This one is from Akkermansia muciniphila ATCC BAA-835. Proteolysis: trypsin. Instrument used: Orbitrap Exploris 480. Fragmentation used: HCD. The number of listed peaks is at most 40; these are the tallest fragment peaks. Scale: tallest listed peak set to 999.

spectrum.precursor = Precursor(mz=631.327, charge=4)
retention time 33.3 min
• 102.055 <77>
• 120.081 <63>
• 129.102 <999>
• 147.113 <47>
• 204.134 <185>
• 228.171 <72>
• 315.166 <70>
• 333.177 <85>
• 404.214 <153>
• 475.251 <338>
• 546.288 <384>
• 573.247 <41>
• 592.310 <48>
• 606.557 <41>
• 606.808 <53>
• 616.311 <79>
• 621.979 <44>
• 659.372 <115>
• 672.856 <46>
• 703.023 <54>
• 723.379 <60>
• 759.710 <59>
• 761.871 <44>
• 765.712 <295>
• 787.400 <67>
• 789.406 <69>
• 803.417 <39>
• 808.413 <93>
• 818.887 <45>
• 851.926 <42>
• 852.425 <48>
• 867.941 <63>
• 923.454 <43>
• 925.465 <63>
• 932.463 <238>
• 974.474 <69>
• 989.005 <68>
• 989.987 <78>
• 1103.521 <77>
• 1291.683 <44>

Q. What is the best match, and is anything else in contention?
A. VKGMKEFEQTLKEGEELAAAEGK, probability 0.99

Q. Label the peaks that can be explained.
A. 102.055 -> imm(E), 120.081 -> imm(F), 129.102 -> y1-H2O, 147.113 -> y1, 204.134 -> y2, 228.171 -> b2, 315.166 -> y3-H2O, 333.177 -> y3, 404.214 -> y4, 475.251 -> y5, 546.288 -> y6, 606.557 -> y22++++, 606.808 -> y22++++ 13C, 616.311 -> y12++, 621.979 -> b16+++, 659.372 -> y7, 672.856 -> y13++, 703.023 -> y19+++, 723.379 -> y14++, 765.712 -> y21+++, 787.400 -> y15++, 803.417 -> b14++, 808.413 -> y22+++, 851.926 -> y16++, 852.425 -> y16++ 13C, 867.941 -> b15++, 923.454 -> b16-H2O++, 925.465 -> y17++, 932.463 -> b16++, 974.474 -> y10, 989.005 -> b17++, 989.987 -> y18++, 1103.521 -> y11, 1291.683 -> b11